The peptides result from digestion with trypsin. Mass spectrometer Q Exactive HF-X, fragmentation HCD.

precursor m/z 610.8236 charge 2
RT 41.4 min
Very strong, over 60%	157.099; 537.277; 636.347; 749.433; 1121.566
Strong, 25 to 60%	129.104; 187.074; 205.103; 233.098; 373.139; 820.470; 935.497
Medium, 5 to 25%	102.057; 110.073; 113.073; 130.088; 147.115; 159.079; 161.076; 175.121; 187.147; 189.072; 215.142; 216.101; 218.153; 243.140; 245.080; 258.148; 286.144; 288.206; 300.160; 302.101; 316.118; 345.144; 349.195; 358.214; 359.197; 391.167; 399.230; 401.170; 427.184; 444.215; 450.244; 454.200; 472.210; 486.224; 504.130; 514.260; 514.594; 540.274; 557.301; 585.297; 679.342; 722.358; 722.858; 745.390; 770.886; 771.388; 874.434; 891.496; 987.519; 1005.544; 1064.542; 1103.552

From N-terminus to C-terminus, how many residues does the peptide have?
12 residues in total.

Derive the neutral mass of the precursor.
1219.633 Da [(m/z − 1.00728) × 2].

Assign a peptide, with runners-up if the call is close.
VGEDAIVSTMAK (confidence 99%)

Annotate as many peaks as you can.
102.057: imm(E) | 129.104: a2 | 130.088: y1-NH3 | 147.115: y1 | 157.099: b2 | 159.079: int(GE-CO) | 187.074: int(GE) | 205.103: int(TM-CO) | 218.153: y2 | 233.098: int(TM) | 245.080: int(ED) | 258.148: a3 | 286.144: b3 | 300.160: int(DAI) | 302.101: int(GED) | 316.118: int(EDA) | 349.195: y3 | 373.139: int(GEDA) | 391.167: int(STMA) | 399.230: int(DAIV) | 401.170: b4 | 444.215: a5 | 450.244: y4 | 454.200: b5-H2O | 472.210: b5 | 537.277: y5 | 557.301: a6 | 585.297: b6 | 636.347: y6 | 749.433: y7 | 820.470: y8 | 935.497: y9 | 1064.542: y10 | 1103.552: y11-H2O | 1121.566: y11

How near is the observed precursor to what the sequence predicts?
The m/z calculates to 610.8132, so the error is +17.0 ppm.

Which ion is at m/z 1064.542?
It is y10 at m/z 1064.542: the last 10 residues (EDAIVSTMAK), charge 1+.

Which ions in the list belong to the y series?
y1, y2, y3, y4, y5, y6, y7, y8, y9, y10 and y11.

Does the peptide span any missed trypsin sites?
Count: 0.